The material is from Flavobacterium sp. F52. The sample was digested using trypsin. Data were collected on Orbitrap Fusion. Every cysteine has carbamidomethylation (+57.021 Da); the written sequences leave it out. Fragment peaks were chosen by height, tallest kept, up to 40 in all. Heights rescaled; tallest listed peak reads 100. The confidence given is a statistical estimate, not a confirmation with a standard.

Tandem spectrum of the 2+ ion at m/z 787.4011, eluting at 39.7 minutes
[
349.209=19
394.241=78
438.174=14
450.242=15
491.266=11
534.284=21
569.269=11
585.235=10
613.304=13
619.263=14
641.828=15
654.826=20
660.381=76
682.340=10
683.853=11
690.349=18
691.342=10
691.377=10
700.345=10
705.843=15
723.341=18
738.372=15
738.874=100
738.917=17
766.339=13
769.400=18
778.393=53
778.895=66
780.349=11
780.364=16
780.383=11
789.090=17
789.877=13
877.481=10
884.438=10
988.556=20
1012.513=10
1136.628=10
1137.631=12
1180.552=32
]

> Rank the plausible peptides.
PPAKPAEWYNATTK
Chance of being right: 0.99
Lower-ranked matches: -

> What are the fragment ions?
349.209,y3
394.241,b4
534.284,y5
569.269,b10-NH3^2
613.304,b11^2
654.826,y11^2
690.349,y12^2
691.377,b7
705.843,b13-NH3^2
738.874,y13^2
778.393,prec-H2O^2
778.895,prec-NH3^2
1180.552,y10

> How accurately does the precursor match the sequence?
The mass error is -3.8 ppm, as the calculated m/z is 787.4041.